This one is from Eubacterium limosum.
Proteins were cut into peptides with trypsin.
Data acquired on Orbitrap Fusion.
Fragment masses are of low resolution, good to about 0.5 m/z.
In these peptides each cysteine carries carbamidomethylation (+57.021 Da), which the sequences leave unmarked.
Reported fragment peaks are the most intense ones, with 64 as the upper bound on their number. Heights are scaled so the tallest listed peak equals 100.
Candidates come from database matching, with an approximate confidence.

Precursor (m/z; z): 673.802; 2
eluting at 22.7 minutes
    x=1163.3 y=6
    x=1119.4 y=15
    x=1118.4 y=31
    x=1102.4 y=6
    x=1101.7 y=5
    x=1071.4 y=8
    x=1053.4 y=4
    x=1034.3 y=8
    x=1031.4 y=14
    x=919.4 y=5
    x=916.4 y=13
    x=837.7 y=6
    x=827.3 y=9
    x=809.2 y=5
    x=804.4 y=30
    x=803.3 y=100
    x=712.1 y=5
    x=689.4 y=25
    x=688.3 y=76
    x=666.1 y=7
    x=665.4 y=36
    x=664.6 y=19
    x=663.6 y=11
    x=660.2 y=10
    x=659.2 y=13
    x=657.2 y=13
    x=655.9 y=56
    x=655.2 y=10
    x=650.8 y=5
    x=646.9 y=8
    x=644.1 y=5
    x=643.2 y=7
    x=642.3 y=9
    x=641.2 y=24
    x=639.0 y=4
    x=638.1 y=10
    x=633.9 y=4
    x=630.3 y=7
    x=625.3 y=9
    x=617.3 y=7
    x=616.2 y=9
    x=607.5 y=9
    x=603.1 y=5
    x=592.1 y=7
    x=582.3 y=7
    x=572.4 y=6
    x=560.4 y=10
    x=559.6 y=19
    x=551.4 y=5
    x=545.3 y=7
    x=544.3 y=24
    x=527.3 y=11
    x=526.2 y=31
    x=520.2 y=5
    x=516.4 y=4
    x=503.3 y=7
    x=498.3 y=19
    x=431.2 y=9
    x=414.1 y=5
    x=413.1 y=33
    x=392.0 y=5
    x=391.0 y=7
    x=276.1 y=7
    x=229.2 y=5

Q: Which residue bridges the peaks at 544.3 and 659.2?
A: Peak-to-peak difference 114.9; matches aspartate (D), residue mass 115.0.

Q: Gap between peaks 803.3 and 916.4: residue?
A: The difference is 113.1, which corresponds to leucine or isoleucine (L/I), residue mass 113.1.

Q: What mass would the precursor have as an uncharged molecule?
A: Mass (neutral) 1345.589 Da, computed as (m/z − 1.00728) × 2.

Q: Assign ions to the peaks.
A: 276.1 is y2; 413.1 is b4-H2O; 431.2 is b4; 520.2 is y4; 526.2 is b5-H2O; 527.3 is b5-H2O isotope; 544.3 is b5; 545.3 is b5 isotope; 559.6 is y10^2; 641.2 is b6-H2O; 642.3 is b6-H2O isotope; 659.2 is b6; 664.6 is prec-H2O^2; 688.3 is y6; 689.4 is y6 isotope; 803.3 is y7; 804.4 is y7 isotope; 809.2 is b8-H2O; 827.3 is b8; 916.4 is y8; 1031.4 is y9; 1053.4 is b10-H2O; 1071.4 is b10; 1118.4 is y10; 1119.4 is y10 isotope

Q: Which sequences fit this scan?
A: EVSDIDPAEDEK - 0.99

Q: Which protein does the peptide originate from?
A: Preprotein translocase subunit SecA (B2M23_11610, A0AAC9QUY4), residues 9 to 20; it is shared, with other genes numbering 1.

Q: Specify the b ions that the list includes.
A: b4, b5, b6, b8 and b10.